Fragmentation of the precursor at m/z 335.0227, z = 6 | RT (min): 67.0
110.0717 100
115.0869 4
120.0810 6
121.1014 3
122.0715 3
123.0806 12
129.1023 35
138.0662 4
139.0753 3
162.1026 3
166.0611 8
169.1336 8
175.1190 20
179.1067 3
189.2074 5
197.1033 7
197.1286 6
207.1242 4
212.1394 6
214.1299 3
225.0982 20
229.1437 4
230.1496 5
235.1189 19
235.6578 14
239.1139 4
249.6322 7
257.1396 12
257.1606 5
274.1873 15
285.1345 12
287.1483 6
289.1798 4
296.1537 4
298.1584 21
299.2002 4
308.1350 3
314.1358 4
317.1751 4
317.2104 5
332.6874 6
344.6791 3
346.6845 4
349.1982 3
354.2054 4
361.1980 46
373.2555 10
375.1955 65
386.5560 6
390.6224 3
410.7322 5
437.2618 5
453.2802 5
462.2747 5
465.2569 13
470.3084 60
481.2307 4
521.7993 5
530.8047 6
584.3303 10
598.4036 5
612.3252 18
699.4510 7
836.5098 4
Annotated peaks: 175.1190 = y1 +R; 274.1873 = y2 +V; 373.2555 = y3 +V; 470.3084 = y4 +P; 235.6578 = y4²⁺; 598.4036 = y5 +K; 699.4510 = y6 +T; 836.5098 = y7 +H; 462.2747 = y8²⁺ +S; 530.8047 = y9²⁺ +H; 354.2054 = y9³⁺; 386.5560 = y10³⁺ +P; 285.1345 = b2 +HF; 249.6322 = b4²⁺ +GR; 298.1584 = b5²⁺ +P; 346.6845 = b6²⁺ +P; 375.1955 = b7²⁺ +G; 257.1606 = y2-NH3; 453.2802 = y4-NH3; 521.7993 = y9-H2O²⁺; 481.2307 = b4-NH3; 257.1396 = a2; 169.1336 = int. VP-CO; 197.1033 = int. HS-CO; 197.1286 = int. VP; 207.1242 = int. PH-CO; 212.1394 = int. TK-H2O; 214.1299 = int. GR; 225.0982 = int. HS; 230.1496 = int. TK; 235.1189 = int. PH; 239.1139 = int. HT; 361.1980 = int. FGR; 110.0717 = immonium H; 120.0810 = immonium F
Peptide matches:
1) HFGRPPGVPHSHTKPVVR - 0.99
Modified residues: none; Formula: C91H141N31O21; Mass error: +0.4 ppm; Bond coverage: 15 of 17; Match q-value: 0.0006

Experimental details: Organism of origin: Macrostomum lignano. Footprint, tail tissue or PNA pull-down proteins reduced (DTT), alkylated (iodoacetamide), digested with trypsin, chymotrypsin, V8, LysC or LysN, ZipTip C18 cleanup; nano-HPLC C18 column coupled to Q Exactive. enzyme=trypsin. For these measurements the instrument was Q Exactive and fragmentation was done by HCD.